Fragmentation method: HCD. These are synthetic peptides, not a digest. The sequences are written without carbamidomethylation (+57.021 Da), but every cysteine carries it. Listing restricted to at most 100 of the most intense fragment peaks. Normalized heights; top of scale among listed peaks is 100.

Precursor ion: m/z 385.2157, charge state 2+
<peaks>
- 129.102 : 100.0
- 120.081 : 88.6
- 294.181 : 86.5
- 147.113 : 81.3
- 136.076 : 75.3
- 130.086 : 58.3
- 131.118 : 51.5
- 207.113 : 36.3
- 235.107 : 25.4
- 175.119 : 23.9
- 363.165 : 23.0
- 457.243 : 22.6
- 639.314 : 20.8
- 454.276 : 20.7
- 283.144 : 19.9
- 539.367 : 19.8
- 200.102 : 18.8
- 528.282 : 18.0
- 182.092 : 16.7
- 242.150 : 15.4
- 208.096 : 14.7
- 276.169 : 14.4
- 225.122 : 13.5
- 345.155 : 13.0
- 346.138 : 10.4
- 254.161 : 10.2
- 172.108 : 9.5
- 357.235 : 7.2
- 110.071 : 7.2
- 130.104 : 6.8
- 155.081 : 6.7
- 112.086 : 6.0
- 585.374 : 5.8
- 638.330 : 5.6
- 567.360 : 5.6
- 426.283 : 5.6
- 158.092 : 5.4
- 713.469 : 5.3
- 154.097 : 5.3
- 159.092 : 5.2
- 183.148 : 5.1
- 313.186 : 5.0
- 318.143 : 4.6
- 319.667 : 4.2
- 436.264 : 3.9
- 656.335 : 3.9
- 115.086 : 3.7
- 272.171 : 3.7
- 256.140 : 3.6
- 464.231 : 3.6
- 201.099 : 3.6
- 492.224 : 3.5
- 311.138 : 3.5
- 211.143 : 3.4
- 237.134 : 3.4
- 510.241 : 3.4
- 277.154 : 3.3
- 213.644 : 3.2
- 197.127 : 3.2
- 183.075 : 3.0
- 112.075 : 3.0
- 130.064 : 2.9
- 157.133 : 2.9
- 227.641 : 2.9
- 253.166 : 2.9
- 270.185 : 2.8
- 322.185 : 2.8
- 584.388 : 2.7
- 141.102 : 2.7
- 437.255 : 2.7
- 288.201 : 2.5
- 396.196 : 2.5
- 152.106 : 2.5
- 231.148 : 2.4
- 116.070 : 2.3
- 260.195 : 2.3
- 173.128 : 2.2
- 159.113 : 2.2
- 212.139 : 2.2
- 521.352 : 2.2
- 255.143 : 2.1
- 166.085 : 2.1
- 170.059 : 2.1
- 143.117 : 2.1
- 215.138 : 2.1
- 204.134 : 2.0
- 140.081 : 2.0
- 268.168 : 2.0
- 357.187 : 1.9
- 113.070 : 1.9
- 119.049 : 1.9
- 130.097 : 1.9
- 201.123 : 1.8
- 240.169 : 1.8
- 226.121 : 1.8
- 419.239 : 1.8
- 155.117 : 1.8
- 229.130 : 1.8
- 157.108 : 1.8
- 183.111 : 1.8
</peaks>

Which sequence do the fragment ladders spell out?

Given a precursor m/z of 385.2157 and a charge of 2+, the neutral mass equals 768.417 Da.

The y ions, taken from the C-terminus, build up from water plus a proton (19.018):
y1 147.113: +128.095 = K
y2 294.181: +147.068 = F
y3 457.243: +163.062 = Y
y4 528.282: +71.039 = A
y5 656.335: +128.053 = Q
Interval from the last y ion to the full peptide (MH+): 113.09 = L/I

b-ion ladder, read starting at the N-terminus, from a single proton (1.007):
b2 242.150: +241.143 = a gap that may be L/I + Q (this step gives no order)
b3 313.186: +71.036 = A
Remaining mass between the last b ion and MH+ - H2O: 438.23 = an unassigned stretch

The peptide comes out as LQAYFK, calculated mass 768.417 Da. The mass differences alone cannot distinguish L from I.

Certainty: 0.98
Fragment assignments: 129.102 = y1-H2O; 120.081 = imm. F; 294.181 = y2; 147.113 = y1; 136.076 = imm. Y; 130.086 = y1-NH3; 207.113 = internal AY-CO; 235.107 = internal AY; 363.165 = internal QAY; 457.243 = y3; 639.314 = y5-NH3; 283.144 = internal YF-CO; 200.102 = internal QA; 528.282 = y4; 242.150 = b2; 276.169 = y2-H2O; 225.122 = b2-NH3; 172.108 = internal QA-CO; 313.186 = b3; 656.335 = y5; 311.138 = internal YF; 277.154 = y2-NH3